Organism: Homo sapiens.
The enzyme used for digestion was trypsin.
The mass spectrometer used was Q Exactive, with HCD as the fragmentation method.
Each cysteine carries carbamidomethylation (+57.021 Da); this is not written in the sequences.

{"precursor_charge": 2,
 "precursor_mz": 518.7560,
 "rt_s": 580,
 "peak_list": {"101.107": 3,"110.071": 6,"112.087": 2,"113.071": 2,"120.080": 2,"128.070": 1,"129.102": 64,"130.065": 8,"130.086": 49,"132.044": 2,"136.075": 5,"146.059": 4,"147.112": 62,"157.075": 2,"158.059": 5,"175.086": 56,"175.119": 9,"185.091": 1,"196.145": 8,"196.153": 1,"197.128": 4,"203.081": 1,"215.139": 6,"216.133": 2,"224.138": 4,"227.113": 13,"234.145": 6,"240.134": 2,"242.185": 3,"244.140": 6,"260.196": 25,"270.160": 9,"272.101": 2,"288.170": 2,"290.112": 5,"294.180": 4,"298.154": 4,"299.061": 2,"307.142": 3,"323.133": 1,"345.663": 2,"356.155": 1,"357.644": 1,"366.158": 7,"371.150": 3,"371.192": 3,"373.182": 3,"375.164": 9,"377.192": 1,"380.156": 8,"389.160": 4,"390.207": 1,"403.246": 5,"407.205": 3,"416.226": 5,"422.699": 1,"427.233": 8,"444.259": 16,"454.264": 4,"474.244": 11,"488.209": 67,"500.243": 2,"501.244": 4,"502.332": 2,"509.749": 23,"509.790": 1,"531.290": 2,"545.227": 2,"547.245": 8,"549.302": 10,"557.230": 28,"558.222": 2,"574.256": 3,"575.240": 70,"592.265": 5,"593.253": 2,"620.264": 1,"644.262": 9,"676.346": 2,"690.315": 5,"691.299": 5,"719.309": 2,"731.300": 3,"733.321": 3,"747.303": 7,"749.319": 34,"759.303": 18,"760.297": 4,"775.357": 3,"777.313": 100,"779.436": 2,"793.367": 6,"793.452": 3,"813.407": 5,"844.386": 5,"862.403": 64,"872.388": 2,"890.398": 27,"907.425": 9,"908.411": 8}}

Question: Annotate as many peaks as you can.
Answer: 147.11 y1; 260.20 y2; 549.30 y4; 793.37 y6; 244.14 b2; 373.18 b3; 488.21 b4; 575.24 b5; 777.31 b6; 389.16 b6 2+; 890.40 b7; 129.10 y1-H2O; 130.09 y1-NH3; 242.19 y2-H2O; 444.26 y3-H2O; 531.29 y4-H2O; 775.36 y6-H2O; 227.11 b2-NH3; 356.16 b3-NH3; 557.23 b5-H2O; 759.30 b6-H2O; 380.16 b6-H2O 2+; 872.39 b7-H2O; 547.25 a5; 749.32 a6; 862.40 a7; 509.75 p-H2O 2+; 272.10 internal SW(+15.99)-H2O; 290.11 internal SW(+15.99); 101.11 imm(K); 112.09 imm(R-NH3)

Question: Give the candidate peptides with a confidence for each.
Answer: SREDSW(+15.99)LK
Reliability: 90%